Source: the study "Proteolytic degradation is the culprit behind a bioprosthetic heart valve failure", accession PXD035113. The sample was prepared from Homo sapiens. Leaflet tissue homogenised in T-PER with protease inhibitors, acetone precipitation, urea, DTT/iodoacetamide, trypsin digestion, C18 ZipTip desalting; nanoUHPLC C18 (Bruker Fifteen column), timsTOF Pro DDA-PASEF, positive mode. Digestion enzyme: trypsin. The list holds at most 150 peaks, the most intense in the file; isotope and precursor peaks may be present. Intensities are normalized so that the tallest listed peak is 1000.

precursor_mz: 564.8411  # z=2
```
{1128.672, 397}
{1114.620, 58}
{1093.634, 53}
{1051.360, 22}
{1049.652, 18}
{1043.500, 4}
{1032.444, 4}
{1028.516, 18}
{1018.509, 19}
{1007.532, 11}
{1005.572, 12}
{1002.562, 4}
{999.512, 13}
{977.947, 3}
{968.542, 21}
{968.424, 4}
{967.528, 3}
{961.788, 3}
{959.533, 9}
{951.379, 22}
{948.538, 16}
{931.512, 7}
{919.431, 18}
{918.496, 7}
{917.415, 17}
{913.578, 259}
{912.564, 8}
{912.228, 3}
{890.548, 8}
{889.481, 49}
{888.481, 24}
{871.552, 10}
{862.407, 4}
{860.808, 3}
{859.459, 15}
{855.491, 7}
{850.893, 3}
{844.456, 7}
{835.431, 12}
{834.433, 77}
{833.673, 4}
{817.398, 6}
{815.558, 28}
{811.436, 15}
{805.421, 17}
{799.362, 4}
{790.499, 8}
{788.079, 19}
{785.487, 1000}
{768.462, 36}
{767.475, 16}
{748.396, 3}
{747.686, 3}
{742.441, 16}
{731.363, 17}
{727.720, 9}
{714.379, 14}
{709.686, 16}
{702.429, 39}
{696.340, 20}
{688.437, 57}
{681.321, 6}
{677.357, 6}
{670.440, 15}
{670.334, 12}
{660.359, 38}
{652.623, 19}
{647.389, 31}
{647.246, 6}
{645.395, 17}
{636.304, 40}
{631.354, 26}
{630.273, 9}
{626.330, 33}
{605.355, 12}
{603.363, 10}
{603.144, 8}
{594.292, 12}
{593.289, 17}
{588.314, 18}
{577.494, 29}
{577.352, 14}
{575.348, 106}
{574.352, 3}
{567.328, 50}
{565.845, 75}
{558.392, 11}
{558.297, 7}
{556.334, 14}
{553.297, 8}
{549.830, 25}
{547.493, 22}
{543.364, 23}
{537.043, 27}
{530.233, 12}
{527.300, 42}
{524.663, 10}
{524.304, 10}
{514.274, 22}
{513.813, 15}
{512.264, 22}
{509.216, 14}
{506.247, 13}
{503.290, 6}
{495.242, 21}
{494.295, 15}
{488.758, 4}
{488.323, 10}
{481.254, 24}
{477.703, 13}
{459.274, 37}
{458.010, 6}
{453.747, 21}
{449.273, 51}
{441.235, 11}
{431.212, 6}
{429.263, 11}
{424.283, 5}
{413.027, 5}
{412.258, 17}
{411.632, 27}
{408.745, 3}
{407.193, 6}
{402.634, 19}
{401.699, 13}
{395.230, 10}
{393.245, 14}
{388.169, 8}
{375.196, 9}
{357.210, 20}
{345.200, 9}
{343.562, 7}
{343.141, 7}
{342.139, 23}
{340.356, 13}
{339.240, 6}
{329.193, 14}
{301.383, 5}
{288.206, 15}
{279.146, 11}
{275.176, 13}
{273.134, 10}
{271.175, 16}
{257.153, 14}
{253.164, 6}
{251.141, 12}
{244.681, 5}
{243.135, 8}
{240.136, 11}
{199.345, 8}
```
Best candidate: SQKPLSITVR 0.99
Elemental formula: C49H89N15O15; Theoretical neutral mass: 1127.6663 Da; Mass error: +1.2 ppm; Share of listed intensity explained: 47%; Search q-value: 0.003; Neutral mass: 1127.668 Da; Specificity: one end was not made by the enzyme; Order not shown by the fragments: S1-Q2, I7-T8, V9-R10
Peaks accounted for: y4 (488.323), y5 (575.348), y6 (688.437), y7 (785.487), y7++ (393.245), y8 (913.578), b8 (855.491), y7-H2O (767.475), y7-NH3 (768.462), prec-NH3++ (556.334), prec (1128.672), int KPL (339.240)